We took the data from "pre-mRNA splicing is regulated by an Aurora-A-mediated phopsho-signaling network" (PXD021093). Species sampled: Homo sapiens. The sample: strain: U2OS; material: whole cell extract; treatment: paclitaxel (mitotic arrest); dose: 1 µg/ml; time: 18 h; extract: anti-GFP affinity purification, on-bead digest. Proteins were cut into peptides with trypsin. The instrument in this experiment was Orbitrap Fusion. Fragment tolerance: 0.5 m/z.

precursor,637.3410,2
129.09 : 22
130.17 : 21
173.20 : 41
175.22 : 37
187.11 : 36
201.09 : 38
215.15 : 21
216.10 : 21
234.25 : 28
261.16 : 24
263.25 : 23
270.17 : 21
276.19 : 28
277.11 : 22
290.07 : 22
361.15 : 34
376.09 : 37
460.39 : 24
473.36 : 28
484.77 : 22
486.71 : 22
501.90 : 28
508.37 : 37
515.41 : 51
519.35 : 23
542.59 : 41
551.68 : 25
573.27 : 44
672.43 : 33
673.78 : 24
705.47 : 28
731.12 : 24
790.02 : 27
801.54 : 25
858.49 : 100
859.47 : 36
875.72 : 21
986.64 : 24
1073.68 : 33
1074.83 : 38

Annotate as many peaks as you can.
175.22: y1 +R | 290.07: y2 +D | 361.15: y3 +A | 460.39: y4 +V | 573.27: y5 +L | 672.43: y6 +V | 801.54: y7 +E | 858.49: y8 +G | 986.64: y9 +Q | 1073.68: y10 +S | 201.09: b2 +VT | 473.36: b5 +SQG | 270.17: b3-H2O | 173.20: a2 | 859.47: y8 M+1

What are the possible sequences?
#1 VTSQGEVLVADR (confident, 99%)